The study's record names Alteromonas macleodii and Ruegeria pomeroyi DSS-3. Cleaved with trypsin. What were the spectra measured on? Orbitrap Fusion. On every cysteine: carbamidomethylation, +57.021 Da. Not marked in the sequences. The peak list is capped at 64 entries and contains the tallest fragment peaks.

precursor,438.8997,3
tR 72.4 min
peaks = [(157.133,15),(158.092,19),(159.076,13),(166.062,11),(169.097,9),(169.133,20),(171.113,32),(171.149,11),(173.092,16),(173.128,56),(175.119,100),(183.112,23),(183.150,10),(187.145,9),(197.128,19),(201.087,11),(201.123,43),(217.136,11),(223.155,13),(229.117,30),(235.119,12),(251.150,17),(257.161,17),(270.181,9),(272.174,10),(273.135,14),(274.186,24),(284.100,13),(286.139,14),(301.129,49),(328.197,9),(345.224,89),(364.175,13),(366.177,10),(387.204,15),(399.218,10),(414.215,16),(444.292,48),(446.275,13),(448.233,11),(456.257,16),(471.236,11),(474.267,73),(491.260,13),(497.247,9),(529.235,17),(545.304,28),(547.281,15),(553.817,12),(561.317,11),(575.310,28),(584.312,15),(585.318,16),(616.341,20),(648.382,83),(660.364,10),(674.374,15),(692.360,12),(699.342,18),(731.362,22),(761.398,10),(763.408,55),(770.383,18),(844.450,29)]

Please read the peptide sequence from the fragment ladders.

The precursor ion (m/z 438.8997, charge 3+) has a neutral mass of 1313.677 Da.

Beginning at water plus a proton (19.018), read the y ions from the C-terminus:
y1 175.119: +156.101 = R
y2 274.186: +99.067 = V
y3 345.224: +71.038 = A
y4 474.267: +129.043 = E
y5 545.304: +71.037 = A
y6 616.341: +71.037 = A
y7 731.362: +115.021 = D
y8 844.450: +113.088 = L/I
MH+ - last y ion: 470.23 = a gap, left open

b ladder from the N-terminus, baseline proton = 1.007:
b2 171.113: +170.106 = a mass that would fit A + V, or G + L/I
b4 471.236: +300.123 = a mass that would fit H + Y, or N + W
b5 584.312: +113.076 = L/I
b6 699.342: +115.030 = D
b7 770.383: +71.041 = A

So far the sequence reads {170.106}{300.123}LDAAEAVR, with masses in place of the unread parts. L stands for leucine or isoleucine, which have the same mass.

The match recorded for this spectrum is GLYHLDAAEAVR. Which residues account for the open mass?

- GL: calculated 170.106, observed 170.106
- YH: calculated 300.122, observed 300.123
Peptide mass: 1313.673 Da (calculated).

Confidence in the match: 99%
Assigned peaks:
- y1-17, 158.092
- b2, 171.113
- y1, 175.119
- y2-17, 257.161
- y2, 274.186
- y3-17, 328.197
- y3, 345.224
- int(HLD), 366.177
- y8-17^2, 414.215
- y4-18, 456.257
- b4, 471.236
- y4, 474.267
- y9^2, 491.260
- y5, 545.304
- b5, 584.312
- y6, 616.341
- b6, 699.342
- y7, 731.362
- b7, 770.383
- y8, 844.450